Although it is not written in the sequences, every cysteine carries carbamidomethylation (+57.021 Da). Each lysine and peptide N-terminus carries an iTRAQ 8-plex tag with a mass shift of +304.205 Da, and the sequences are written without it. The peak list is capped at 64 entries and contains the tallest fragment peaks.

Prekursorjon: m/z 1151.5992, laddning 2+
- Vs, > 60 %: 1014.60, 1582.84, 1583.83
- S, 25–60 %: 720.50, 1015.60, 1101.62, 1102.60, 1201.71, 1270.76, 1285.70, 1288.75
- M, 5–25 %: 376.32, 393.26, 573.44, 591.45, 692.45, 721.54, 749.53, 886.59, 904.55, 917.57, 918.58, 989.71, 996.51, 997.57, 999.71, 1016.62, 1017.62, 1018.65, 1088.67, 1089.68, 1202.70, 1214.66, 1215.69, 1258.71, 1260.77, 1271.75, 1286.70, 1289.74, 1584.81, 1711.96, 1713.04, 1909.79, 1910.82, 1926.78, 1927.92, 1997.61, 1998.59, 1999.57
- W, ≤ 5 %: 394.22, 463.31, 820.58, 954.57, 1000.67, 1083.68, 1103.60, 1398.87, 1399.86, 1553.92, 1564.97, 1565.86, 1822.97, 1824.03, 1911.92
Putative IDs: {"ASQEPSIALSPPAGLADW[+31.9898]R": 0.90}
Modified residues: dioxidation on W18
Error: -3.0 ppm
Explained intensity: 84%
Source protein: Acyl-coenzyme A diphosphatase NUDT19 (Nudt19, Q6AYD9)
Neutral mass: 2301.184 Da
Order not shown by the fragments: P5-S6, L15-D17, W18-R19
Matched peaks:
| m/z | ion |
|---|---|
| 376.32 | b1 |
| 393.26 | y2 |
| 394.22 | y2 isotope |
| 463.31 | b2 |
| 573.44 | b3-H2O |
| 591.45 | b3 |
| 692.45 | y5 |
| 720.50 | b4 |
| 721.54 | b4 isotope |
| 749.53 | y6 |
| 820.58 | y7 |
| 886.59 | b6-H2O |
| 904.55 | b6 |
| 917.57 | y8 |
| 918.58 | y8 isotope |
| 989.71 | a7 |
| 996.51 | y9-H2O |
| 999.71 | b7-H2O |
| 1014.60 | y9 |
| 1015.60 | y9 isotope |
| 1017.62 | b7 |
| 1018.65 | b7 isotope |
| 1083.68 | y10-H2O |
| 1088.67 | b8 |
| 1089.68 | b8 isotope |
| 1101.62 | y10 |
| 1102.60 | y10 isotope |
| 1201.71 | b9 |
| 1202.70 | b9 isotope |
| 1214.66 | y11 |
| 1215.69 | y11 isotope |
| 1260.77 | a10 |
| 1270.76 | b10-H2O |
| 1285.70 | y12 |
| 1286.70 | y12 isotope |
| 1288.75 | b10 |
| 1289.74 | b10 isotope |
| 1398.87 | y13 |
| 1399.86 | y13 isotope |
| 1553.92 | b13 |
| 1564.97 | y15-H2O |
| 1565.86 | y15-NH3 |
| 1582.84 | y15 |
| 1583.83 | y15 isotope |
| 1711.96 | y16 |
| 1822.97 | y17-NH3 |
| 1824.03 | y17-NH3 isotope |

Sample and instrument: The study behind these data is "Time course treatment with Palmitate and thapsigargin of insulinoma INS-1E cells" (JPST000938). The sample was obtained from Rattus rattus. Recorded for this sample: material: INS-1E insulinoma cells; strain: INS-1E. Proteins were digested with trypsin. Acquired on LTQ Orbitrap Velos with CID. Expect fragment mass errors of up to 0.5 m/z.